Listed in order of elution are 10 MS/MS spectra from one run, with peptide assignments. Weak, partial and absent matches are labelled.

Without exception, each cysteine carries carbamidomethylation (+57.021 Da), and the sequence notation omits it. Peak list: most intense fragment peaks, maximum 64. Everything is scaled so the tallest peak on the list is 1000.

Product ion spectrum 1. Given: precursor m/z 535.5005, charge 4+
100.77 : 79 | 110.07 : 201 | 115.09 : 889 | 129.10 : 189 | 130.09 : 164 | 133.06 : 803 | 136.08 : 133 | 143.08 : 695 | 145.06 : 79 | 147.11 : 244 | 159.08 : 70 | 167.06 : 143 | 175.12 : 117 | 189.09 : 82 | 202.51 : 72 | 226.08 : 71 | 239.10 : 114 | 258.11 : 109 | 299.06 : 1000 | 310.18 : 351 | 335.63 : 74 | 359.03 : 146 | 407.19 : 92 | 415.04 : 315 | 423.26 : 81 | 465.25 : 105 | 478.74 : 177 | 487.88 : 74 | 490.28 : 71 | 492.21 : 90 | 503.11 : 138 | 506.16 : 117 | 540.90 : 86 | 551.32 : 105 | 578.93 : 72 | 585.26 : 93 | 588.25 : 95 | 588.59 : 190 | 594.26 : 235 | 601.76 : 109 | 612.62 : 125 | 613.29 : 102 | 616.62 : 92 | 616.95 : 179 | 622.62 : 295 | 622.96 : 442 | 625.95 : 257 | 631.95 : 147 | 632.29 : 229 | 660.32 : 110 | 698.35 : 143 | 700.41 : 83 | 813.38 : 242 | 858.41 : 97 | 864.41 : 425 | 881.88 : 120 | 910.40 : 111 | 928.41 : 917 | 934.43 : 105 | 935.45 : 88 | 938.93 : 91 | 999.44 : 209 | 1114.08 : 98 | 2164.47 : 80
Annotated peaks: nothing assigned
Top candidate: unknown

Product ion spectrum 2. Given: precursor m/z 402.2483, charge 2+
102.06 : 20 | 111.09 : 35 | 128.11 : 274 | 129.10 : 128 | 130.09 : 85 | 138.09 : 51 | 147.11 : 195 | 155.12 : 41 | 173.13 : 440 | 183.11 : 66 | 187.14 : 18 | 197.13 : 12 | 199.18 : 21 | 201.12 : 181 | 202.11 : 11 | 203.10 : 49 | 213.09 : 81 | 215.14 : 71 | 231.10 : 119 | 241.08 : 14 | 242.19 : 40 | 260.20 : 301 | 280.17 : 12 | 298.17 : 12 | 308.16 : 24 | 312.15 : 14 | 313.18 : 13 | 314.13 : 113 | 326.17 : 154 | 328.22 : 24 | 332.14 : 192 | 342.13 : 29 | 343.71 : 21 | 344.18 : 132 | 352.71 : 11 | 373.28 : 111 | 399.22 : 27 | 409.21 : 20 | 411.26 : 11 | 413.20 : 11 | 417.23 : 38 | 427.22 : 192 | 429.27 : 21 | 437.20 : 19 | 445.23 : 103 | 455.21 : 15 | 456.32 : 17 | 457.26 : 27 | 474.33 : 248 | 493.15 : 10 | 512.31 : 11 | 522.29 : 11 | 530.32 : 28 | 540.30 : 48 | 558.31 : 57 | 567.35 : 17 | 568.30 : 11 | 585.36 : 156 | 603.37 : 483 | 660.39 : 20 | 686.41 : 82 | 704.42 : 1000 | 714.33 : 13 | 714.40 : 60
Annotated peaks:
- 147.11: y1
- 260.20: y2
- 373.28: y3
- 474.33: y4
- 603.37: y5
- 704.42: y6
- 352.71: y6(2+)
- 201.12: b2
- 129.10: y1-H2O
- 130.09: y1-NH3
- 242.19: y2-H2O
- 456.32: y4-H2O
- 585.36: y5-H2O
- 686.41: y6-H2O
- 343.71: y6-H2O(2+)
- 183.11: b2-H2O
- 312.15: b3-H2O
- 413.20: b4-H2O
- 173.13: a2
- 187.14: int(TL-CO)
- 197.13: int(TL-H2O)
- 203.10: int(TE-CO)
- 213.09: int(TE-H2O)
- 215.14: int(TL)
- 231.10: int(TE)
- 314.13: int(TET-H2O)
- 326.17: int(ETL-H2O)
- 328.22: int(TLL)
- 332.14: int(TET)
- 344.18: int(ETL)
- 445.23: int(TETL)
- 457.26: int(ETLL)
- 102.06: Imm-E
Top candidate: VTETLLK, probability 0.98
Precursor error: +2.5 ppm
Cleavages seen: 6 of 6
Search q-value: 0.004

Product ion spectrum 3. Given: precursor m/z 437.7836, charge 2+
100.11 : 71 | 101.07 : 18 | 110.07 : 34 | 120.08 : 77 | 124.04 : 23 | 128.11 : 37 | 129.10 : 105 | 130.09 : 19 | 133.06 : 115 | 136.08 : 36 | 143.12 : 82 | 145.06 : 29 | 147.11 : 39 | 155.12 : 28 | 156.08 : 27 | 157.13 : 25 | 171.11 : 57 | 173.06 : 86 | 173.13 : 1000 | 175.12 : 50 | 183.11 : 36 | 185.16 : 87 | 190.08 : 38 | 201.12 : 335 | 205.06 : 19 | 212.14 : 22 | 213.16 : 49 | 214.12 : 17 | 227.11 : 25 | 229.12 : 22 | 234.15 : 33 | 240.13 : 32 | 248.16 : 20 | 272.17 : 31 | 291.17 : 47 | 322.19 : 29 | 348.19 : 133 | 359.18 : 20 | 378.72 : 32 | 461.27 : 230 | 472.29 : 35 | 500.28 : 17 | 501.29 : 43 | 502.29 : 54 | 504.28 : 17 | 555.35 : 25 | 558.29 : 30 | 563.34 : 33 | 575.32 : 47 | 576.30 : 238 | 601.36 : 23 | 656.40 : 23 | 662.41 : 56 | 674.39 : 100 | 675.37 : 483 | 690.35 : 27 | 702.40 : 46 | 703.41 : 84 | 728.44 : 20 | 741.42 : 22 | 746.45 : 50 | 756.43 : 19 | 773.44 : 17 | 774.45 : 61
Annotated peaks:
- 147.11: y1
- 248.16: y2
- 563.34: y5
- 662.41: y6
- 213.16: b2
- 129.10: y1-H2O
- 130.09: y1-NH3
- 185.16: a2
Top candidate: VLVTTLTK, probability 0.60; something else, probability 0.40

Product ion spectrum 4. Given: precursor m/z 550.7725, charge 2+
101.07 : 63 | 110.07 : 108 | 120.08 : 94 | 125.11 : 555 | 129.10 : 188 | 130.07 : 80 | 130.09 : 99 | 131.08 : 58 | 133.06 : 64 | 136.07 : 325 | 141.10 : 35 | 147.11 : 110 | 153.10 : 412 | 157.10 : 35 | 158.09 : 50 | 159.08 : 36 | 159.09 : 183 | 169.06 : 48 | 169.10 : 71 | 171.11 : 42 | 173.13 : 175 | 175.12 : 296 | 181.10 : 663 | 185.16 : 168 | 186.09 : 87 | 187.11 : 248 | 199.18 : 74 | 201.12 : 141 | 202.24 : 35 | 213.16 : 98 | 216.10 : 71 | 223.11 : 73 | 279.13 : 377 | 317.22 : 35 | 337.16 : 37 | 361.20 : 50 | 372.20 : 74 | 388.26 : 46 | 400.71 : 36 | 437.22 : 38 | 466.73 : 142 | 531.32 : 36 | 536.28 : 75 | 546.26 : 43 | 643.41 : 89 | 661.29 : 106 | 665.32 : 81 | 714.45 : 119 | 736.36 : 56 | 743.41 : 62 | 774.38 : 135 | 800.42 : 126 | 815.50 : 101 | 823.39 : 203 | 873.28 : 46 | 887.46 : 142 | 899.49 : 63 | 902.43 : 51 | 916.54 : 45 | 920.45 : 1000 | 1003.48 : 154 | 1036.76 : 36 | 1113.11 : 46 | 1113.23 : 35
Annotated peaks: nothing assigned
Top candidate: unassigned

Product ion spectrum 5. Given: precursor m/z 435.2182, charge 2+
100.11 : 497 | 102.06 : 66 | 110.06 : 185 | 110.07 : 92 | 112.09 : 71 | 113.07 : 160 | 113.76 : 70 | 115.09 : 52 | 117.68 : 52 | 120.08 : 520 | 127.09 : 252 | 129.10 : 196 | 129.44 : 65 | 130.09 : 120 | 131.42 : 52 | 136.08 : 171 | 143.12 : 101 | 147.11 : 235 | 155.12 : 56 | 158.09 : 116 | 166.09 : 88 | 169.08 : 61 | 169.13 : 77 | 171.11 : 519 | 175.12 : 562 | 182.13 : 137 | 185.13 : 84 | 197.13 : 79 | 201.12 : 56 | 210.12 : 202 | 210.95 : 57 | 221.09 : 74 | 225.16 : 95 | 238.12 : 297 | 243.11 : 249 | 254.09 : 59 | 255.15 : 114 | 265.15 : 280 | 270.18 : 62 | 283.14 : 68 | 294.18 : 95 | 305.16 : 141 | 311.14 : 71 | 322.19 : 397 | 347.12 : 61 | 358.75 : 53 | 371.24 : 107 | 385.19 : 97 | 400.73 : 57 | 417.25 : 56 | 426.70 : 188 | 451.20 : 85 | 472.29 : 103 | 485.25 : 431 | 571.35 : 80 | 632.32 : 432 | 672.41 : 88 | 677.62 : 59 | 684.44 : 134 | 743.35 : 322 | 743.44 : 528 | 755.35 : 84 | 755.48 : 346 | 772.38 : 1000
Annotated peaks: nothing assigned
Top candidate: none found

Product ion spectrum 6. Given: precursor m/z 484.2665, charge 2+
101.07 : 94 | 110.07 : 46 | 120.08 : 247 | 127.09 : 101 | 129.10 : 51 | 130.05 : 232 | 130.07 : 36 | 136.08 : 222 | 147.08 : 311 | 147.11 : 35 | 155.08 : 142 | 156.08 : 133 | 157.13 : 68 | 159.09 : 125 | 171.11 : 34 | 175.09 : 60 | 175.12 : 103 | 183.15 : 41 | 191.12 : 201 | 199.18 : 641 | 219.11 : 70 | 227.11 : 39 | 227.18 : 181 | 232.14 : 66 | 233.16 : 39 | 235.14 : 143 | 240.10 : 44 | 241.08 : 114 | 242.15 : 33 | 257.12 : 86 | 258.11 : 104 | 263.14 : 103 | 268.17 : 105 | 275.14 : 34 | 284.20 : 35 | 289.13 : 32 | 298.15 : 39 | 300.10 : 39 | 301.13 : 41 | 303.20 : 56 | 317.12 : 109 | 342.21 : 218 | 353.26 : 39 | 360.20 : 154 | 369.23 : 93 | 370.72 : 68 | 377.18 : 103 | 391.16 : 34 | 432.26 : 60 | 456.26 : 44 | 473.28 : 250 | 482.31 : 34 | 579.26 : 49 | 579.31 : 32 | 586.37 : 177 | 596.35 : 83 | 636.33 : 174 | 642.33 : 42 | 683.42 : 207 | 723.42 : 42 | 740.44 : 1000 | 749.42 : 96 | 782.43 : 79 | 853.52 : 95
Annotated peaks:
- 147.11: y1
- 303.20: y3
- 579.31: y5
- 636.33: y6
- 749.42: y7
- 219.11: b2
- 129.10: y1-H2O
- 191.12: a2
- 120.08: Imm-F
Top candidate: AFIGFEGVK, probability 0.80; something else, probability 0.20
Another precursor seems to contribute: LLGPLLQGR (2+, m/z 483.81): y1 175.12, b2 227.18, y2 232.14, b3 284.20, y3 360.20, y4 473.28, y5 586.37, y6 683.42, y7 740.44, y8 853.52

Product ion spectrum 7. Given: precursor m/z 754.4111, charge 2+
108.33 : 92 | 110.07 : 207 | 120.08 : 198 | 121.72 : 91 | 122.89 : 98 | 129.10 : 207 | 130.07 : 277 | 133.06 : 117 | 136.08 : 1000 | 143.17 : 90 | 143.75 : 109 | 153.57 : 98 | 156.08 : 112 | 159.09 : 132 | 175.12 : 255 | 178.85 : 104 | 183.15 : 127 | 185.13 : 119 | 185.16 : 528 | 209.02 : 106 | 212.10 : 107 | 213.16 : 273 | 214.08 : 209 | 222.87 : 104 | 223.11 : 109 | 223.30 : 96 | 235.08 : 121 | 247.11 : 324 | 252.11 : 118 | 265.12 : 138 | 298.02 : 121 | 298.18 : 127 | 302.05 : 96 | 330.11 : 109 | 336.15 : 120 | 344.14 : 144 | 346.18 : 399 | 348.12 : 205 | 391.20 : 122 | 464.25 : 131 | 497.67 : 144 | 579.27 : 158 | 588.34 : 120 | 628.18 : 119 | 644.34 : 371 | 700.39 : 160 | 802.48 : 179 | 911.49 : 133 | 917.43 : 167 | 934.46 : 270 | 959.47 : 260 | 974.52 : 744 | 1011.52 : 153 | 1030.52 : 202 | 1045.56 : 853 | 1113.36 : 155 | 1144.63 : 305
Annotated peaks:
- 175.12: y1
- 588.34: y6
- 802.48: y8
- 974.52: y10
- 1045.56: y11
- 1144.63: y12
- 265.12: b2
- 247.11: b2-H2O
- 346.18: b3-H2O
- 136.08: Imm-Y
Top candidate: YTVVAGDTLSALAAR, probability 0.98
Precursor error: +2.3 ppm
Cleavages seen: 7 of 14
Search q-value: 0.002
Organism: Mycobacterium tuberculosis

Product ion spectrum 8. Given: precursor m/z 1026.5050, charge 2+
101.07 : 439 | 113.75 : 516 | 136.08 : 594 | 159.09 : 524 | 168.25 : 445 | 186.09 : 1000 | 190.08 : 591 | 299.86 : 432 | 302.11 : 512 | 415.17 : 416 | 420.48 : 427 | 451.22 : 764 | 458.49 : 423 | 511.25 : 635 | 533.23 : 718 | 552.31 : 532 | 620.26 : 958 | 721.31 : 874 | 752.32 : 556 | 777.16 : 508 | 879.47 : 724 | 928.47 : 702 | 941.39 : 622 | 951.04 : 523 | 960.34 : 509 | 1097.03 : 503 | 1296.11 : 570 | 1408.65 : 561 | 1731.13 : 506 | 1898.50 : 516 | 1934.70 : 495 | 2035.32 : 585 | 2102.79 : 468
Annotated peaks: nothing assigned
Top candidate: not identified

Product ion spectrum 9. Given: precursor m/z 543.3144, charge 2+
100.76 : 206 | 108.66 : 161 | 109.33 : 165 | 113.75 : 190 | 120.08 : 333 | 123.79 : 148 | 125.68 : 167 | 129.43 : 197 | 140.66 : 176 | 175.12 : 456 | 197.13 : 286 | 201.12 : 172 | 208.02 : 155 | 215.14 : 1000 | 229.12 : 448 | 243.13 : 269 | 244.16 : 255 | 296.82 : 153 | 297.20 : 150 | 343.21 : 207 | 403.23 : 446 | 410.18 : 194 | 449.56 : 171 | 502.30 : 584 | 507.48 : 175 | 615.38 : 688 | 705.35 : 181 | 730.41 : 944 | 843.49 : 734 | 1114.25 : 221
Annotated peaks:
- 175.12: y1
- 403.23: y3
- 502.30: y4
- 615.38: y5
- 730.41: y6
- 843.49: y7
- 243.13: b2
- 215.14: a2
- 201.12: int(ID-CO)
- 229.12: int(ID)
Top candidate: EIIDLVLDR, probability 0.50; ELIDLVLDR, probability 0.50
These differ only by I and L, which have the same mass.

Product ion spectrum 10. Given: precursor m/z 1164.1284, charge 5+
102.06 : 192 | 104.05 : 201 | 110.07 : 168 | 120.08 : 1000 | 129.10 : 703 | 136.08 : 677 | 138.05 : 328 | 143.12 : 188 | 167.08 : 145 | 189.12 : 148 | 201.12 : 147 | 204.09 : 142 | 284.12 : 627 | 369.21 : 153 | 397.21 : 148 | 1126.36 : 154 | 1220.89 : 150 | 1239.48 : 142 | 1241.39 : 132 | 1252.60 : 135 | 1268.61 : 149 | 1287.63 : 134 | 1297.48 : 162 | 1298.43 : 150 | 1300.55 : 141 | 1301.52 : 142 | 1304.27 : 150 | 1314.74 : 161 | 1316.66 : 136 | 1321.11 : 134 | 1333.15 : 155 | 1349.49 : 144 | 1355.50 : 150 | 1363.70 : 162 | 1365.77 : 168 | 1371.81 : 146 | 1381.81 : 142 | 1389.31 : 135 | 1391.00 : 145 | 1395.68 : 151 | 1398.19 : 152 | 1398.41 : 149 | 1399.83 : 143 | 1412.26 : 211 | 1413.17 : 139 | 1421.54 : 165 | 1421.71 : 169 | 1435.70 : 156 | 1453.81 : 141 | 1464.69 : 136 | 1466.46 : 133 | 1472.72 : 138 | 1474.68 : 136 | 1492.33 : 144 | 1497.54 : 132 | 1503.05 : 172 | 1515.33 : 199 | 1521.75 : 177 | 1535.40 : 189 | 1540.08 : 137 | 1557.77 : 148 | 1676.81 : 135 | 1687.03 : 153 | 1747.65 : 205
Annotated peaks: nothing assigned
Top candidate: unassigned

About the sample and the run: Organisms in this study: Homo sapiens and Mycobacterium tuberculosis H37Rv. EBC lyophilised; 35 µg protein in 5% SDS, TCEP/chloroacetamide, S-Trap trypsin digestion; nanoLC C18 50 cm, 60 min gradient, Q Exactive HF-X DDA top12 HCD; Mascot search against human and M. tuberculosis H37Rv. Sample details: material: exhaled breath condensate; extract: total protein, trypsin digest. The protease used was trypsin. Tandem mass spectra were obtained on Q Exactive HF-X.